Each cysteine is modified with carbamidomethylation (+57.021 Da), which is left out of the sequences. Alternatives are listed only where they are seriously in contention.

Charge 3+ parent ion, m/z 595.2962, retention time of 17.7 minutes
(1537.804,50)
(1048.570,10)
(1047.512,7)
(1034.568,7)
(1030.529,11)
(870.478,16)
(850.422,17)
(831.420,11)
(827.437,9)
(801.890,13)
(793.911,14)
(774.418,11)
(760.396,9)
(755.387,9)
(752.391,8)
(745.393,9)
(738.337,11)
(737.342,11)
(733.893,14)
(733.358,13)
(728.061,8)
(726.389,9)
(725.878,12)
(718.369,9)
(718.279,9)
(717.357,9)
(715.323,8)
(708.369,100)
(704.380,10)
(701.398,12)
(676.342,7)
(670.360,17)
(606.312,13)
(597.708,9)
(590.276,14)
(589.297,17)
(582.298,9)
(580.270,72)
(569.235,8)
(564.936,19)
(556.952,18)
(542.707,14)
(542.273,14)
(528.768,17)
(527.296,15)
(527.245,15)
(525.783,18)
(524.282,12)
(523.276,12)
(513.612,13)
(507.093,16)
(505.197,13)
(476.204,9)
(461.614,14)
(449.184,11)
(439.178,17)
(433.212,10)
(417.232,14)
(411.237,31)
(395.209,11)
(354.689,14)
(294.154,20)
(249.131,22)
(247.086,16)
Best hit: DMAQKYPEIKFEER
Est. probability: 99%
Other possibilities: n/a
Precursor mass error: +3.2 ppm; Matched intensity: 36%; Backbone bonds with an ion: 7 of 13; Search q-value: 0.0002
Ions assigned: 354.689: y5(2+) | 411.237: y6(2+) | 433.212: y3 | 524.282: y8(2+) | 580.270: y4 | 589.297: precursor-H2O(3+) | 676.342: b11(2+) | 708.369: y5 | 733.893: y11(2+) | 737.342: b6 | 760.396: y12-H2O(2+) | 1030.529: y8-NH3 | 1537.804: y12

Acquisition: The peptides come from proteins digested with trypsin. Instrument for these spectra: timsTOF Pro.